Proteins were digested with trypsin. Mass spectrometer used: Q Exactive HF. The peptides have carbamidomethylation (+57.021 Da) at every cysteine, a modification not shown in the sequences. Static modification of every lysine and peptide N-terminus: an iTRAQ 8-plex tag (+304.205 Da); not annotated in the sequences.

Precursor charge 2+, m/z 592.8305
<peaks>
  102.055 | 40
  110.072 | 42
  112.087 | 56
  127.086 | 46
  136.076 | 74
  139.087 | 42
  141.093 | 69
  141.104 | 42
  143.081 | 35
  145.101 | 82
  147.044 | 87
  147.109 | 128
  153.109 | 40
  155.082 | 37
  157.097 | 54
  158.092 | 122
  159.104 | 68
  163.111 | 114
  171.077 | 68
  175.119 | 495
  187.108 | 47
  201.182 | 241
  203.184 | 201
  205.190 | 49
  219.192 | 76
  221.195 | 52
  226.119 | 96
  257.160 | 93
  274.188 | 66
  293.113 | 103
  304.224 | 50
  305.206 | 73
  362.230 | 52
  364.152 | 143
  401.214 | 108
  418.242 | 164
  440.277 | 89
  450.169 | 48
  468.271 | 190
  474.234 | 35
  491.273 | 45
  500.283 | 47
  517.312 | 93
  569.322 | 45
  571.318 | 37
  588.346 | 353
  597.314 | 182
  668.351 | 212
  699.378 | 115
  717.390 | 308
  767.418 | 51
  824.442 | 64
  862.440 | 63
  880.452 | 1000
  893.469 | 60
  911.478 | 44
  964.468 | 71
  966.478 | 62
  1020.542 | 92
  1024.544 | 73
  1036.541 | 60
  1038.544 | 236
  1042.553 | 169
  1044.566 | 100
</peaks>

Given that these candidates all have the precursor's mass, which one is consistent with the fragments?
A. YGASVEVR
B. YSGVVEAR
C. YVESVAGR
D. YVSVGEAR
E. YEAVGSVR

Which one? E, YEAVGSVR. A count of matched b and y ions gives 5 for A, 3 for B, 3 for C, 3 for D and 12 for E.

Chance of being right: 99%
Explained peaks: 102.06: imm(E), 112.09: imm(R-NH3), 136.08: imm(Y), 157.10: internal-VG, 158.09: y1-NH3+, 175.12: y1+, 187.11: internal-SV, 257.16: y2-NH3+, 274.19: y2+, 401.21: y4-NH3+, 418.24: y4+, 440.28: a1+, 468.27: b1+, 500.28: y5-NH3+, 517.31: y5+, 569.32: a2+, 571.32: y6-NH3+, 588.35: y6+, 597.31: b2+, 668.35: b3+, 699.38: y7-H2O+, 717.39: y7+, 767.42: b4+, 824.44: b5+, 893.47: b6-H2O+, 911.48: b6+